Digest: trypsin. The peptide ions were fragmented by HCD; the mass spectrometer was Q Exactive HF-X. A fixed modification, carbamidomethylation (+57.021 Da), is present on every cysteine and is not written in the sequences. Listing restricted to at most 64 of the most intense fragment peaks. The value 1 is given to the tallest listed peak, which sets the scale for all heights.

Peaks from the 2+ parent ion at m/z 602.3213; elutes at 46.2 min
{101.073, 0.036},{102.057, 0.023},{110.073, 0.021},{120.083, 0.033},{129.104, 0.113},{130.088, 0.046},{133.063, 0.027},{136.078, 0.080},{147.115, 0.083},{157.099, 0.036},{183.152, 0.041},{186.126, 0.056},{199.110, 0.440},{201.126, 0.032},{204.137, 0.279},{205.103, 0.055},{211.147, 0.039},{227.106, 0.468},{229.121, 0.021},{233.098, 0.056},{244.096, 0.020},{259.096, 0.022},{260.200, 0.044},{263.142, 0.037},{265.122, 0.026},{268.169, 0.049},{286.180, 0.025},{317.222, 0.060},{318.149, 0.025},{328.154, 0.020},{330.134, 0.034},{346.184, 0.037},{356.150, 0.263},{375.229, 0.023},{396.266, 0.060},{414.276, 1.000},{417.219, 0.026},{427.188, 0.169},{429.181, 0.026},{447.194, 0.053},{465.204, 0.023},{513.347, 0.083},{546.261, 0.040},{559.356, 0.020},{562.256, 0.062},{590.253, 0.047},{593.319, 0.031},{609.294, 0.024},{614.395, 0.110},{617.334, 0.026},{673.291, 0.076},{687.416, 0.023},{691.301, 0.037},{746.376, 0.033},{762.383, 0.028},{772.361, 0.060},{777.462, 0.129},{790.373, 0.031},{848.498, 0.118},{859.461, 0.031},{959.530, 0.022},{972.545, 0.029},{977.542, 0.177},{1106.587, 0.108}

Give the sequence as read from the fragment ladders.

A neutral mass of 1202.628 Da follows from the precursor at m/z 602.3213 with charge 2+.

y ions: C-terminus first, starting mass water plus a proton (19.018):
y1 147.115: +128.097 = K
y2 204.137: +57.022 = G
y3 317.222: +113.085 = L/I
y4 414.276: +97.054 = P
y5 513.347: +99.071 = V
y6 614.395: +101.048 = T
y7 777.462: +163.067 = Y
y8 848.498: +71.036 = A
y9 977.542: +129.044 = E
y10 1106.587: +129.045 = E
Taking the last y ion from MH+ leaves 97.05 = P

Reading the b ions from the N-terminus, with a proton (1.007) as the start:
b2 227.106: +226.099 = a mass that would fit E + P
b3 356.150: +129.044 = E
b4 427.188: +71.038 = A
b5 590.253: +163.065 = Y
b6 691.301: +101.048 = T
b7 790.373: +99.072 = V

PEEAYTVPLGK matches; calculated mass 1202.618 Da. The mass differences alone cannot distinguish L from I.

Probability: 99%
Assigned peaks: y1 = 147.115; y2 = 204.137; y3 = 317.222; y4 = 414.276; y5 = 513.347; y6 = 614.395; y7 = 777.462; y8 = 848.498; y9 = 977.542; y10 = 1106.587; b2 = 227.106; b3 = 356.150; b4 = 427.188; b5 = 590.253; b6 = 691.301; b7 = 790.373; y1-H2O = 129.104; y1-NH3 = 130.088; y2-H2O = 186.126; y4-H2O = 396.266; y9-H2O = 959.530; b6-H2O = 673.291; b7-H2O = 772.361; a2 = 199.110; a3 = 328.154; a5 = 562.256; precursor-H2O^2+ = 593.319; int(PL-CO) = 183.152; int(TV) = 201.126; int(PL) = 211.147; int(EE) = 259.096; int(YT) = 265.122; int(PLG) = 268.169; int(EEA) = 330.134; int(EAYT) = 465.204; imm E = 102.057; imm Y = 136.078